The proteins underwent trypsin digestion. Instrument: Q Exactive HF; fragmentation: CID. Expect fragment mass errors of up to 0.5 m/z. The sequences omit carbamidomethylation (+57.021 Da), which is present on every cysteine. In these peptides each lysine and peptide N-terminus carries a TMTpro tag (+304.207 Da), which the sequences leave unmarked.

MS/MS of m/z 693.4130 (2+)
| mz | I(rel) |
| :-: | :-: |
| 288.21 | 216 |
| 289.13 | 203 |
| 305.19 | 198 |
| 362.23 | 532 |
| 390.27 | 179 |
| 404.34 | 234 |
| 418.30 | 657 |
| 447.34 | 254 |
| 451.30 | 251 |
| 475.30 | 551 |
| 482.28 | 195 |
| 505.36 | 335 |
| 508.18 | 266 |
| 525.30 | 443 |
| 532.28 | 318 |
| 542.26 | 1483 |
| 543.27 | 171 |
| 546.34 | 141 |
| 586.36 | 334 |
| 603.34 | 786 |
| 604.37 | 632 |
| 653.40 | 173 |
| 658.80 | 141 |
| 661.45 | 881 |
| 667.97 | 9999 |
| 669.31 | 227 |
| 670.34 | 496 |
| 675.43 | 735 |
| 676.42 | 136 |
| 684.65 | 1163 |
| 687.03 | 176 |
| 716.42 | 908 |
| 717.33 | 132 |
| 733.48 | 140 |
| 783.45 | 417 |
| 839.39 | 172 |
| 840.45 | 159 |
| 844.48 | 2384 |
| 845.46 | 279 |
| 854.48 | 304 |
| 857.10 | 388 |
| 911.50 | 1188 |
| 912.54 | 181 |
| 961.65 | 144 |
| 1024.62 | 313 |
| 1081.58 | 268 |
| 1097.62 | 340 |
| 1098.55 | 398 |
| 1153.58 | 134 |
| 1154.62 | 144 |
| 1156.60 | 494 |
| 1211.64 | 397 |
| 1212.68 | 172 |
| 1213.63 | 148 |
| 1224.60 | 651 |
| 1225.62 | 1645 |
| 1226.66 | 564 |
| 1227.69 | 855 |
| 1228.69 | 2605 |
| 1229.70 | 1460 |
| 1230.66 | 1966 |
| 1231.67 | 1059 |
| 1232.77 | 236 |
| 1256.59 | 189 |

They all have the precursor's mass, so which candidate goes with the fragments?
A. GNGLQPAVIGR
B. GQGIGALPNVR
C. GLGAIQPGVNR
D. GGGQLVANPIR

Answer: C, GLGAIQPGVNR. How many b and y ions match? 4 for A, 6 for B, 15 for C and 8 for D.

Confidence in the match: very strong
Identified fragments: y2 +NR at 289.13 | y5 +PGV at 542.26 | y6 +Q at 670.34 | y7 +I at 783.45 | y8 +A at 854.48 | y9 +G at 911.50 | y10 +L at 1024.62 | b1 +G at 362.23 | b2 +L at 475.30 | b3 +G at 532.28 | b4 +A at 603.34 | b5 +I at 716.42 | b6 +Q at 844.48 | b9 +PGV at 1097.62 | b10 +N at 1211.64 | y5-NH3 at 525.30 | b4-NH3 at 586.36 | a2 at 447.34 | precursor-H2O^2 at 684.65 | y5 iso1 at 543.27 | b5 iso1 at 717.33 | b6 iso1 at 845.46 | y9 iso1 at 912.54 | b10 iso1 at 1212.68